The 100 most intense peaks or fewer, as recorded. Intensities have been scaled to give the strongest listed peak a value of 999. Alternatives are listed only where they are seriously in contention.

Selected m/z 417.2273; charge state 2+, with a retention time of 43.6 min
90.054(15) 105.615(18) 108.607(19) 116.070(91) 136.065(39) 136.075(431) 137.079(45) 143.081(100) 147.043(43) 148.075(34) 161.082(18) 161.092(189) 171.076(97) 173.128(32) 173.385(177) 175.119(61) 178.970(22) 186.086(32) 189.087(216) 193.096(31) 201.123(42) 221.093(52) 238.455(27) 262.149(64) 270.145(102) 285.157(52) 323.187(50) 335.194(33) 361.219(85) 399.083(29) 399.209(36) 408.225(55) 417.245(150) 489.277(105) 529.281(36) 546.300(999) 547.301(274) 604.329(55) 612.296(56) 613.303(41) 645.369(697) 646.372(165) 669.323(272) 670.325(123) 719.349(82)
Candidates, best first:
1. STVGQVSR (confident)
Chemical formula: C33H60N12O13 | Theoretical neutral mass: 832.4403 Da | Precursor mass error: -0.3 ppm | Explained intensity: 62% | Backbone bonds with an ion: 6 of 7 | Protein match: DUF4232 domain-containing protein (FEAC_03240, A0A0D8FYV9) | Position in protein: 63-70 | Protein's organism: Ferrimicrobium acidiphilum | Residues whose order the peaks leave open: S1-T2
Interpreted peaks: 175.119 is y1; 262.149 is y2; 361.219 is y3; 489.277 is y4; 546.300 is y5; 645.369 is y6; 323.187 is y6(2+); 189.087 is b2; 171.076 is b2-18; 270.145 is b3-18; 161.092 is a2; 408.225 is parent-18(2+); 173.128 is internal TV-28; 186.086 is internal GQ; 201.123 is internal TV; 285.157 is internal VGQ; 547.301 is y5 13C; 646.372 is y6 13C

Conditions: Sample organism: Ferrimicrobium acidiphilum DSM 19497. Enzyme: trypsin. Instrument: Orbitrap Fusion (fragmentation by HCD).